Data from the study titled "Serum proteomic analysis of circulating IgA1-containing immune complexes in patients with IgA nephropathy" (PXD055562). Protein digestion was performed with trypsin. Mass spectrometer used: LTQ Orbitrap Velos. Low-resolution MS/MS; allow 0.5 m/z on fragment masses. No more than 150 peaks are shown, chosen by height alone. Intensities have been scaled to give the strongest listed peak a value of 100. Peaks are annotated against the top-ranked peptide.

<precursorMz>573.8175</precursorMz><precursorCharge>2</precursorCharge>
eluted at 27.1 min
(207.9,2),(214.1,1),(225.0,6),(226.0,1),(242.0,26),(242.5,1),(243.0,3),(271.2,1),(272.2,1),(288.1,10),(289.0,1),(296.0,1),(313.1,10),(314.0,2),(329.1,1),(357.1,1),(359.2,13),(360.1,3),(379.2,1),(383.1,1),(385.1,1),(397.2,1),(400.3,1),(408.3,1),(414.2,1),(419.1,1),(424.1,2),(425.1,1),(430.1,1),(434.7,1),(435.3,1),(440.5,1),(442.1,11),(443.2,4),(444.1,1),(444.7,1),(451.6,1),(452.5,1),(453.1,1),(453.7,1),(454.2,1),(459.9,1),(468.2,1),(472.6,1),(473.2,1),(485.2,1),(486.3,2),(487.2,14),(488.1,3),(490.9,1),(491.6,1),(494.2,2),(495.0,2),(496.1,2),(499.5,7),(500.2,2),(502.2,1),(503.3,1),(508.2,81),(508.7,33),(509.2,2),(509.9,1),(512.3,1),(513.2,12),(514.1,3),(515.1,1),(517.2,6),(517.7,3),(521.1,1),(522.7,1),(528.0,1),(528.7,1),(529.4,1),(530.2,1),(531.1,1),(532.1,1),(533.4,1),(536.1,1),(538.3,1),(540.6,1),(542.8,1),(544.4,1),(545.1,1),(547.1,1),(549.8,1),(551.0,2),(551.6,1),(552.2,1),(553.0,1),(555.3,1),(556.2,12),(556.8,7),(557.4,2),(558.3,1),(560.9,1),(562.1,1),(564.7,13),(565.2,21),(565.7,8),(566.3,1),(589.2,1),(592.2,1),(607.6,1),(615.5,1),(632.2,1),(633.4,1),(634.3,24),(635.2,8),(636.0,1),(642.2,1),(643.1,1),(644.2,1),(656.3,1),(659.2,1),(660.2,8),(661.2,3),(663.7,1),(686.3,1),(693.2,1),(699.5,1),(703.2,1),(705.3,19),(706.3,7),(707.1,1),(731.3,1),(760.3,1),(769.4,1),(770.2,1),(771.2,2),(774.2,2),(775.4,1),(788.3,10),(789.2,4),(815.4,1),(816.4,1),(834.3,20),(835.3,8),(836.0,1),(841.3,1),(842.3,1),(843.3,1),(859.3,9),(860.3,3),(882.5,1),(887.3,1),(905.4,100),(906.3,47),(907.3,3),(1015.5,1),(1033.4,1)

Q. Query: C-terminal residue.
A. L/I, leucine or isoleucine.

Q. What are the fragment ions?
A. 288.1 = y2 +RL, 359.2 = y3 +A, 487.2 = y4 +Q, 634.3 = y5 +F, 705.3 = y6 +A, 834.3 = y7 +E, 905.4 = y8 +A, 517.2 = y9++ +Q, 242.0 = b2 +LQ, 313.1 = b3 +A, 442.1 = b4 +E, 513.2 = b5 +A, 660.2 = b6 +F, 788.3 = b7 +Q, 859.3 = b8 +A, 225.0 = b2-NH3, 424.1 = b4-H2O, 771.2 = b7-NH3, 508.2 = b9++ or y9-H2O++, 564.7 = p-H2O++, 360.1 = y3 isotope, 443.2 = b4 isotope, 488.1 = y4 isotope, 514.1 = b5 isotope, 635.2 = y5 isotope, 661.2 = b6 isotope, 706.3 = y6 isotope, 789.2 = b7 isotope, 835.3 = y7 isotope, 860.3 = b8 isotope, 906.3 = y8 isotope

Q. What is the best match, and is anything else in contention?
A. LQAEAFQARL (99%)

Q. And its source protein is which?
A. Apolipoprotein E (APOE, P02649), residues 270 to 279.

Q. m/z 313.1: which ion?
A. The identity of the m/z 313.1 peak is b3: the first 3 residues (LQA), charge 1+.

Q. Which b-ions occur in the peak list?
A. b2, b3, b4, b5, b6, b7 and b8.